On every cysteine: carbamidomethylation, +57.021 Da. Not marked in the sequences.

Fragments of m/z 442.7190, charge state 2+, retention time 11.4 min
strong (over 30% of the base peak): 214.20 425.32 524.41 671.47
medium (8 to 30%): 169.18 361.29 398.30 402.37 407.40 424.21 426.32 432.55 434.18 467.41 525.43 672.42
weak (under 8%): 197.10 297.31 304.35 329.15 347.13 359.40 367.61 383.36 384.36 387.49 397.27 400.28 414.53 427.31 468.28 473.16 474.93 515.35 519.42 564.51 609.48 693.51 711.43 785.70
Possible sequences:
1) VNFGYER | confident
Modifications: none | Monoisotopic mass: 883.4188 Da | From protein: Uncharacterized protein (A0A8R1WHV7) | Protein positions: 483-489 | Measured neutral mass: 883.423 Da
Marked peaks: 304.35 = y2 | 467.41 = y3 | 524.41 = y4 | 671.47 = y5 | 214.20 = b2 | 361.29 = b3 | 400.28 = b4-H2O | 564.51 = b5-NH3 | 693.51 = b6-NH3 | 434.18 = prec-H2O²⁺ | 468.28 = y3 isotope | 525.43 = y4 isotope | 672.42 = y5 isotope

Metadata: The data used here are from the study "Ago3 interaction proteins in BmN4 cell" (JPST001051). Species of origin: Bombyx mori. BmN4 lysate in Co-IP buffer with or without EDTA; anti-Ago3 antibody crosslinked to Protein G Dynabeads; SDS elution; nanoLC-MS/MS on LTQ Orbitrap Velos, positive mode, CID; Sequest HT search against UniProt Bombyx mori. Sample details: strain: BmN4; material: cell lysate; extract: anti-Ago3 immunoprecipitate. The protease here was trypsin. Precursors were fragmented using CID; instrument: LTQ Orbitrap Velos. Fragment masses are of low resolution, good to about 0.5 m/z.